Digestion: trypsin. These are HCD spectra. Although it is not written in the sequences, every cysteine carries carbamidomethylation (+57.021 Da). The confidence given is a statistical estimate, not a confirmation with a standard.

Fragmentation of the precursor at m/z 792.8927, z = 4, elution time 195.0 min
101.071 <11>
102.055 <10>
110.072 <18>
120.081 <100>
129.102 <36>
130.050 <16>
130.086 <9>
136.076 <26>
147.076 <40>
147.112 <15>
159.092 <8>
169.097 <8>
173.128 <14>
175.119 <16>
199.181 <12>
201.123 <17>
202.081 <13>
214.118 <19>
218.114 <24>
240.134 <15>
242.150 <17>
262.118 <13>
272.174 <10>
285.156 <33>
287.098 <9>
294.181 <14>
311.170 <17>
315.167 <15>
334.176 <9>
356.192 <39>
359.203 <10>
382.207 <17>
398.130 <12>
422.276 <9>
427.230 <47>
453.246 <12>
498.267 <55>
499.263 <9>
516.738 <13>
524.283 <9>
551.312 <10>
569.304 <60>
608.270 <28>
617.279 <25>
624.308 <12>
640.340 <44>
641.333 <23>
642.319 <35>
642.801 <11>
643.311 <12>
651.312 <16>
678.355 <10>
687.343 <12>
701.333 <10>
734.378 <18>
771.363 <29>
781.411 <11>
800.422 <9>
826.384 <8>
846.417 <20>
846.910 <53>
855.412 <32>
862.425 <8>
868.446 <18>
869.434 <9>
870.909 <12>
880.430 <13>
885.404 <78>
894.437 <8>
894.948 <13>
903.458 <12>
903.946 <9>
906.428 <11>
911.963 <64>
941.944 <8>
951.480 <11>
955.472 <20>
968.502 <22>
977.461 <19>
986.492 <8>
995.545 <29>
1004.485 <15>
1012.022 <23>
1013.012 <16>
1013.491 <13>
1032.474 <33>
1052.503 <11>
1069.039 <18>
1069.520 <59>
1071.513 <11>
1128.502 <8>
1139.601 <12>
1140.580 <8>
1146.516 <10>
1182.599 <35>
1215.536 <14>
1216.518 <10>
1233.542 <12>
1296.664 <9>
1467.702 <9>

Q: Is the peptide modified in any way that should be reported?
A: None to report.

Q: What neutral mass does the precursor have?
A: The m/z less the proton mass (1.00728), all multiplied by 4, is 3167.542 Da.

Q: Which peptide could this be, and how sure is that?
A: IRQEDENFNSLLQNGDILNSSTEEKFK, 99%

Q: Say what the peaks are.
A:
ion	m/z
y1	147.112
y2	294.181
y3	422.276
y4	551.312
y6	781.411
y7	868.446
y8	955.472
y9	1069.520
y10	1182.599
y13^2	734.378
y15^2	855.412
y16^2	911.963
y17^2	968.502
y18^2	1012.022
y19^2	1069.039
b5	642.319
b6	771.363
b7	885.404
b8	1032.474
b8^2	516.738
b9	1146.516
b10	1233.542
b10^2	617.279
y1-H2O	129.102
y1-NH3	130.086
y6-H2O^2	382.207
y15-H2O^2	846.417
y15-NH3^2	846.910
y16-NH3^2	903.458
b5-H2O	624.308
b9-H2O	1128.502
b10-H2O	1215.536
b10-NH3	1216.518
b10-H2O^2	608.270
b15-H2O^2	870.909
a8	1004.485
SL-CO internal	173.128
SL internal	201.123
NS internal	202.081
LQ internal	242.150
NF internal	262.118
NGD internal	287.098
NSL internal	315.167
LQN internal	356.192
Imm-Q	101.071
Imm-E	102.055
Imm-F	120.081

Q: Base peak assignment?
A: m/z 120.081 is identified as Imm-F, representing the immonium ion of phenylalanine.